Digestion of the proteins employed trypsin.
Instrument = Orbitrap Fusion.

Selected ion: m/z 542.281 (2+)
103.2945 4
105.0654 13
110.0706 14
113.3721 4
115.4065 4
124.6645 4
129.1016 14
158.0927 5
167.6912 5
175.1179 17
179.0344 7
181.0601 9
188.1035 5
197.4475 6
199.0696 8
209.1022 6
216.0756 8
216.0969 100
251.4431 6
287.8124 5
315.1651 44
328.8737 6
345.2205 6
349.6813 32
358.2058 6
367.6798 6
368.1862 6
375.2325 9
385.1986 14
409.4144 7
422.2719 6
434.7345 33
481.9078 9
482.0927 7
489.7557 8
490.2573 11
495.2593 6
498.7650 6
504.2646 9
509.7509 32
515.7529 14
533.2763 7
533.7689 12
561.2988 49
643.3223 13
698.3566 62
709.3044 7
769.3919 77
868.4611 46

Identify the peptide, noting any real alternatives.
SQVAHGETVR
Confidence: 99%

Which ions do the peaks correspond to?
mz,ion
175.1179,y1
375.2325,y3
561.2988,y5
698.3566,y6
349.6813,y6^2+
769.3919,y7
385.1986,y7^2+
868.4611,y8
434.7345,y8^2+
498.7650,y9^2+
216.0969,b2
315.1651,b3
158.0927,y1-NH3
358.2058,y3-NH3
489.7557,y9-H2O^2+
199.0696,b2-NH3
188.1035,a2
533.2763,p-H2O^2+
533.7689,p-NH3^2+
209.1022,internal-AH
110.0706,imm H

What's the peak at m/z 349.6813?
m/z 349.6813 is assigned as y6^2+, that is, the last 6 residues (HGETVR), charge 2+.

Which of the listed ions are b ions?
b2 and b3.

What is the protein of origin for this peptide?
Knotted carbamoyltransferase YgeW (ABID13_000763, A0ABV2FT14, Enterocloster citroniae), residues 97 to 106; it is shared, with other genes numbering 2.